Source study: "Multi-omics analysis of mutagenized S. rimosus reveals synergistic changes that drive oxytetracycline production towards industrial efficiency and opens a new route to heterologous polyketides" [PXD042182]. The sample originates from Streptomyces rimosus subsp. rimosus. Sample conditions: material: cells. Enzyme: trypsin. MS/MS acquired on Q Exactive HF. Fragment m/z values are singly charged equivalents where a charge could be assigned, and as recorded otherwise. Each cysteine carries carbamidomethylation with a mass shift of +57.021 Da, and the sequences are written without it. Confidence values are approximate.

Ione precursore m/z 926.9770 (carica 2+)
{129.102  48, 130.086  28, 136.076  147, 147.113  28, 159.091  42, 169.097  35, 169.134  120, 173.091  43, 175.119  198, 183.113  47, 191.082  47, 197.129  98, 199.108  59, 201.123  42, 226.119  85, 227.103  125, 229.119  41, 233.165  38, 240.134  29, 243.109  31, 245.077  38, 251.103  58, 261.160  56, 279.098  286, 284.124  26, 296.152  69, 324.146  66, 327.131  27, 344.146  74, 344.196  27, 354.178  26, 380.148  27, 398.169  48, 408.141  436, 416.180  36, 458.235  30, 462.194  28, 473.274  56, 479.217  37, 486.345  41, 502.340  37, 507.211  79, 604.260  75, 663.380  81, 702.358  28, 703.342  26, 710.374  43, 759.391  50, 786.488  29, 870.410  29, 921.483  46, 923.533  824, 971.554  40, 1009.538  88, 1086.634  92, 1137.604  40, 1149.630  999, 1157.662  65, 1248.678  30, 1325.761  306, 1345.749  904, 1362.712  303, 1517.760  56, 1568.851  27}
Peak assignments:
y1 +R 175.119
y4 +VLV 486.345
y9 923.533
y11 +PE 1149.630
y13 +PV 1345.749
b2 +YD 279.098
b3 +E 408.141
b4 +V 507.211
b5 +P 604.260
a2 251.103
a3 380.148
a4 479.217
internal VP-CO 169.134
internal VP 197.129
internal PE-CO 199.108
internal EV-CO 201.123
internal PE 227.103
internal EV 229.119
internal DE 245.077
internal EPG 284.124
internal DEV 344.146
Imm-Y 136.076
Possible sequences:
1. YDEVPVPEPGPGEVLVR via the M+1 peak, 90%
Chemical formula: C84H130N20O27
Theoretical neutral mass: 1850.9414 Da
Intensity explained: 66%
Observed mass: 1851.939 Da (M+1 peak)